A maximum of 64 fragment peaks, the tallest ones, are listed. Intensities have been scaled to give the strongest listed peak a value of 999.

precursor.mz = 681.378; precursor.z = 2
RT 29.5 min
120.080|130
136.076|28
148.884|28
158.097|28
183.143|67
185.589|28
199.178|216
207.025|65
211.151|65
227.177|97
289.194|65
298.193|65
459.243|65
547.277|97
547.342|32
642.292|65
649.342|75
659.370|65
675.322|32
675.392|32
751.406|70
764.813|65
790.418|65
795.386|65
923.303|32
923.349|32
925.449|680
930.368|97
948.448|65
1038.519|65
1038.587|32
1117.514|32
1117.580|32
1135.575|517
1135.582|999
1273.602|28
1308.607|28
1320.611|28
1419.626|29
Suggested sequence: LIPIFESC[+57.0215]LAAK - probable
Formula: C63H104N14O17S
Bond coverage: 4 of 11
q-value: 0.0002
Measured neutral mass: 1360.741 Da
Explained peaks:
- 1135.582: y10
- 925.449: y8
- 199.178: a2
- 120.080: Imm-F
- 227.177: b2
- 649.342: y6
- 1038.519: y9
- 1117.580: y10-H2O

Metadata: Conditions of this sample: organism: Schwanniomyces etchellsii; strain: CECT 11406; material: yeast cells. For digestion, trypsin was used. Instrument: TripleTOF 6600+.